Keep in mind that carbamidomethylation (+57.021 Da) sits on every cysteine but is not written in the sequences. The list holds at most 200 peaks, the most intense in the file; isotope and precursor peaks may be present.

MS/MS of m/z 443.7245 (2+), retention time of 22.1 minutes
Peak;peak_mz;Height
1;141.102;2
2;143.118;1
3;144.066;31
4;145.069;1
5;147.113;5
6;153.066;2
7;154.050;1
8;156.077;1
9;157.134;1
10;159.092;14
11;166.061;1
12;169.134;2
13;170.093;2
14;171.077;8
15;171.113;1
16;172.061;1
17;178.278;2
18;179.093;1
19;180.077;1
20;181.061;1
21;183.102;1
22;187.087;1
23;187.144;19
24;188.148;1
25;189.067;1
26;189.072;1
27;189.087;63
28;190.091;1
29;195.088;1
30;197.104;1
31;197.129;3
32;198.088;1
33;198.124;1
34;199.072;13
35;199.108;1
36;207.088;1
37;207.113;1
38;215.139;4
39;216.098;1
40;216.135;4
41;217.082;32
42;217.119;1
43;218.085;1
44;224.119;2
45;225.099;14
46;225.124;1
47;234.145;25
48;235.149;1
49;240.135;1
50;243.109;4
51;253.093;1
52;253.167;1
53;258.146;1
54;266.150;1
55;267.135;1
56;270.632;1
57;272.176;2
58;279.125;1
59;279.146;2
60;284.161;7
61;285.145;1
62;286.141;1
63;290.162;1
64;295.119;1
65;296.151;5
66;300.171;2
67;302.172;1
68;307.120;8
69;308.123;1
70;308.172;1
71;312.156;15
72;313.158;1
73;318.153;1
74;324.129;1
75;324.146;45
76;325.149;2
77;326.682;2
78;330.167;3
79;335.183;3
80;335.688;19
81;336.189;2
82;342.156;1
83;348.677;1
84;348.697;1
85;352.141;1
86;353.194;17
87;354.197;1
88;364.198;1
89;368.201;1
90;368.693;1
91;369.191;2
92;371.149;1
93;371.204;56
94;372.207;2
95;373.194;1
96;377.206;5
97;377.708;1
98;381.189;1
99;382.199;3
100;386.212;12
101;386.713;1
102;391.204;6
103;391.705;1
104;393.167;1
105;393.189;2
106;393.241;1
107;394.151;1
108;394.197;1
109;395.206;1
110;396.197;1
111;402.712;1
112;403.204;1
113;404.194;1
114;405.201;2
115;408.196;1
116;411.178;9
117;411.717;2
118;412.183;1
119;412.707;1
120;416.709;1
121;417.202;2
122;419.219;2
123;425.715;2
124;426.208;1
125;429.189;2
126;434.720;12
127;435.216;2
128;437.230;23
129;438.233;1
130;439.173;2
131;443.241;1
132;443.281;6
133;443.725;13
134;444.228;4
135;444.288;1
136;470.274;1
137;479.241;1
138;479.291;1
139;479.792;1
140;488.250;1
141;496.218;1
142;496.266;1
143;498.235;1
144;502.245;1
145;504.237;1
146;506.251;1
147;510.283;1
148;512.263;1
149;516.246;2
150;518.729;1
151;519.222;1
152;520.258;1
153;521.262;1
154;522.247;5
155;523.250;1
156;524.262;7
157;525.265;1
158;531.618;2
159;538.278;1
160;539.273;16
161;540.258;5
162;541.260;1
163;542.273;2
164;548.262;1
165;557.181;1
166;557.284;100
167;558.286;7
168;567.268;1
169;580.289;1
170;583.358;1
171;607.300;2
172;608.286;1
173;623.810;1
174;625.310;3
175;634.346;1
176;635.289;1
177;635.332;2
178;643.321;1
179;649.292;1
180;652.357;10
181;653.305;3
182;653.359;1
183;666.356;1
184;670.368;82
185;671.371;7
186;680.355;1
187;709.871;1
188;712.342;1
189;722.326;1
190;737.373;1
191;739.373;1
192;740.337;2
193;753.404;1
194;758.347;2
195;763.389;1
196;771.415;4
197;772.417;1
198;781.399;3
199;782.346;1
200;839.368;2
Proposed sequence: DTLWHSK (prob. 99%)
Calculated mass: 885.4345 Da
Precursor mass error: -0.0 ppm
Share of listed intensity explained: 80%
Bond coverage: 6 of 6
From protein: Erbin (ERBIN, Q96RT1)
Residues: 989-995
Taxon: Homo sapiens
Marked peaks:
557.28: y(4)
670.37: y(5)
189.09: a(2)
371.20: y(3)
324.15: int. WH
217.08: b(2)
234.15: y(2)
437.23: int. LWH
187.14: int. TL-CO
335.69: y(5) 2+
353.19: y(3)-H2O
539.27: y(4)-H2O
312.16: b(3)-H2O
225.10: int. HS
159.09: W immonium
199.07: b(2)-H2O
443.73: precursor 2+
386.21: y(6) 2+
434.72: precursor-H2O 2+
652.36: y(5)-H2O
411.18: int. WHS
558.29: y(4) M+1
524.26: int. LWHS
671.37: y(5) M+1
540.26: y(4)-NH3
147.11: y(1)
377.21: y(6)-H2O 2+
296.15: int. WH-CO
444.23: precursor 2+ M+1
771.42: y(6)
216.14: y(2)-H2O
215.14: int. TL
197.13: int. TL-H2O
330.17: b(3)
653.31: b(5)
625.31: a(5)
372.21: y(3) M+1
740.34: b(6)
272.18: int. LW-CO
300.17: int. LW
435.22: precursor-NH3 2+
325.15: int. WH M+1
326.68: y(5)-H2O 2+
516.25: b(4)
336.19: y(5) 2+ M+1
279.15: y(4) 2+
386.71: y(6) 2+ M+1
393.17: int. WHS-H2O
438.23: int. LWH M+1
190.09: a(2) M+1
722.33: b(6)-H2O
538.28: int. TLWH
753.40: y(6)-H2O
635.29: b(5)-H2O
270.63: y(4)-NH3 2+
653.36: y(5)-H2O M+1
207.09: int. HS-H2O
302.17: a(3)
488.25: a(4)
218.09: b(2) M+1
354.20: y(3)-H2O M+1
541.26: y(4)-NH3 M+1
525.27: int. LWHS M+1
197.10: int. HS-CO
498.24: b(4)-H2O
217.12: y(2)-NH3
377.71: y(6)-H2O 2+ M+1
313.16: b(3)-H2O M+1
188.15: int. TL-CO M+1
235.15: y(2) M+1
772.42: y(6) M+1
412.18: int. WHS M+1
318.15: b(5)-H2O 2+
712.34: a(6)

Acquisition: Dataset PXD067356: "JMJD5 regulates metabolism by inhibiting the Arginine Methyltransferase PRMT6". Organisms in this study: Homo sapiens and Mus musculus. Experimental condition: genotype: JMJD5 catalytically dead mutant. Peptides were produced with trypsin as the protease. Tandem mass spectra were obtained on Orbitrap Fusion Lumos by means of HCD fragmentation.